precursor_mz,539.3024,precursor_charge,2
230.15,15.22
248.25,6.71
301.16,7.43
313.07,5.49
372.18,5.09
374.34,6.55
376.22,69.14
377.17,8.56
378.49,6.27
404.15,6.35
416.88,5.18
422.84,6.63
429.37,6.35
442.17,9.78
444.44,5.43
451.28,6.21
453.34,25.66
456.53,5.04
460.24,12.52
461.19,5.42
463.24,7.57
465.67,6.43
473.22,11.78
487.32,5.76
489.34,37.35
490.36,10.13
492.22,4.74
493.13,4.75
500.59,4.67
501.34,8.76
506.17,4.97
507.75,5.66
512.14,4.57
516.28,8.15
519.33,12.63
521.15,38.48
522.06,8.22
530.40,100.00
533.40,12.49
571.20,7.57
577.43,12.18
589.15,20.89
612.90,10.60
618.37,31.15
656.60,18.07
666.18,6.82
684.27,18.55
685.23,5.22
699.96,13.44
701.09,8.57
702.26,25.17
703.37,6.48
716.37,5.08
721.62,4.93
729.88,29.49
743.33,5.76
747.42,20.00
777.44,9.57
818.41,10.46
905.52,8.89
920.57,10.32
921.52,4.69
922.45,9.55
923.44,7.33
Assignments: y1 +K(+229.16) = 376.22, y2 +I = 489.34, y3 +E = 618.37, y4 +E = 747.42, y4++ = 374.34, y5 +A = 818.41, y6 +S = 905.52, y6++ = 453.34, b5 = 460.24, b6 +E = 589.15, b7 +I = 702.26, b4-H2O = 313.07, b5-H2O = 442.17, b6-H2O = 571.20, b7-H2O = 684.27, p-H2O++ = 530.40, y1 iso1 = 377.17, y2 iso1 = 490.36, b7-H2O iso1 = 685.23, b7 iso1 = 703.37
Leading candidate: TASAEEIK(+229.16) - very high
Modified residues: a TMT 6/10/11-plex tag on K8
Elemental formula: C43[13C]4H81N10[15N]O17
Backbone bonds with an ion: 6 of 7
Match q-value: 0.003
Organism: Homo sapiens
Measured neutral mass: 1076.590 Da

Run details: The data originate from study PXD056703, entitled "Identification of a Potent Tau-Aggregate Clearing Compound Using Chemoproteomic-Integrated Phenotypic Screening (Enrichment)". The sample derives from Homo sapiens. Sample conditions: strain: SH-SY5Y; material: cell lysate; extract: streptavidin enrichment of probe-labelled proteins. The sample was digested using trypsin. Setup: Orbitrap Fusion Lumos, CID. Fragment tolerance: 0.5 m/z.